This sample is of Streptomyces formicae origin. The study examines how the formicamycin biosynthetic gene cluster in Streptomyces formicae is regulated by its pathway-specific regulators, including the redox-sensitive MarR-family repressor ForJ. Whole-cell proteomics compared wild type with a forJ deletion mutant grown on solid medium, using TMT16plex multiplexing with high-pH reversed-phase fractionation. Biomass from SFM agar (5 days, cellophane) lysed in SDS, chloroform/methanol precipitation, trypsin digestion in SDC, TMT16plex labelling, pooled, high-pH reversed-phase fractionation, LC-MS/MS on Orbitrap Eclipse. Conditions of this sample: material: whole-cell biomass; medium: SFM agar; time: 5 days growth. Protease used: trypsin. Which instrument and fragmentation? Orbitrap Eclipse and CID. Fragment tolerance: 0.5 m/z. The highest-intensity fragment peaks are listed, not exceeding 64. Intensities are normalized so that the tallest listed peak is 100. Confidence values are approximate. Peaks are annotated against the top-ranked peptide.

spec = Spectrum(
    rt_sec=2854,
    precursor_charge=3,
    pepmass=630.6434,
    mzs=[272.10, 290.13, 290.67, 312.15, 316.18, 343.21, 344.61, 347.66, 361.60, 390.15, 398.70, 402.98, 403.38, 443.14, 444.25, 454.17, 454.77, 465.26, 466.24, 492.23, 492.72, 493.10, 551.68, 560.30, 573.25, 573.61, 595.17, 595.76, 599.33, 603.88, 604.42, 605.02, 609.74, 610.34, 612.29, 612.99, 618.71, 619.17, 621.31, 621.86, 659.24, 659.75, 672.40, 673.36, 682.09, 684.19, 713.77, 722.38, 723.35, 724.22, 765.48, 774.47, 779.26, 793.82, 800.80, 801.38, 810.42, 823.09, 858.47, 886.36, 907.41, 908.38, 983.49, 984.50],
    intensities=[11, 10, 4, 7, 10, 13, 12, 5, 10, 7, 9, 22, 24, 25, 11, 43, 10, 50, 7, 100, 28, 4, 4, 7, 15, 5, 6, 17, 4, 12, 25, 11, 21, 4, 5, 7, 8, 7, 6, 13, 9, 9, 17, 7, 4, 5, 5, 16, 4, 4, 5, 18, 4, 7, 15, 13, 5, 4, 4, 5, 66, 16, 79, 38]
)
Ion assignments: 272.10 y2; 343.21 y3; 573.25 y5; 672.40 y6; 983.49 y9; 492.23 y9^2+; 465.26 b1; 722.38 b3; 779.26 b4; 907.41 b5; 454.17 b5^2+; 560.30 b7^2+; 609.74 b8^2+; 659.24 b9^2+; 774.47 b11^2+; 858.47 b13^2+; 765.48 b11-H2O^2+; 466.24 b1 M+1; 673.36 y6 M+1; 723.35 b3 M+1; 908.38 b5 M+1; 984.50 y9 M+1
Hits:
1) [TMTpro]-C[Carbamidomethyl]PC[Carbamidomethyl]GQPDVVETAPR - confident, 99%
Formula: C72[13C]7H129N21[15N]2O26S2
Calculated mass: 1888.9096 Da
Error: -0.7 ppm
Explained intensity: 57%
Backbone bonds with an ion: 10 of 13
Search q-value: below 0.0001
Source protein: Putative toxin to DivIC (KY5_3291c, A0A291Q9D8)
Protein positions: 39-52
Species: Streptomyces formicae
Precursor neutral mass: 1888.908 Da